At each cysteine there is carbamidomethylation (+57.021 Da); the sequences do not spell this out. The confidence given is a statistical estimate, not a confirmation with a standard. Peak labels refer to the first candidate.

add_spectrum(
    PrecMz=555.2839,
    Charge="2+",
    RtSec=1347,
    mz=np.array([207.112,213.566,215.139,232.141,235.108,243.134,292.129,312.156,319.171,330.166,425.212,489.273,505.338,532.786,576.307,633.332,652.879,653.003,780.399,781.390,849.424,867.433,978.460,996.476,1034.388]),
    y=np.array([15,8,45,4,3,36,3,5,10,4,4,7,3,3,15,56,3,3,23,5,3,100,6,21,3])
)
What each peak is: internal-SF-CO at 207.112 | a2 at 215.139 | y2 at 232.141 | internal-SF at 235.108 | b2 at 243.134 | internal-SFG at 292.129 | b3-H2O at 312.156 | y3 at 319.171 | b3 at 330.166 | y8-H2O^2+ at 425.212 | y4 at 489.273 | y5 at 576.307 | y6 at 633.332 | y7 at 780.399 | y8-H2O at 849.424 | y8 at 867.433 | y9-H2O at 978.460 | y9 at 996.476
Sequences that fit:
1) IESFGSK(+42.01)SGR (99%)
Mods: acetylation on K7
Elemental formula: C47H76N14O17
Calculated monoisotopic mass: 1108.5513 Da
Mass error: +1.8 ppm
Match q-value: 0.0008
Measured neutral mass: 1108.553 Da

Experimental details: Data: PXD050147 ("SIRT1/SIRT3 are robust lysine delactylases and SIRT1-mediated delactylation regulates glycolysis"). The sample derives from Homo sapiens. Sample details: strain: HepG2; material: cells; health: hepatoblastoma; genotype: wild type; extract: lysine acetylation peptide enrichment (pan anti-Kac). Digest: trypsin. For these measurements the instrument was Q Exactive HF and fragmentation was done by HCD.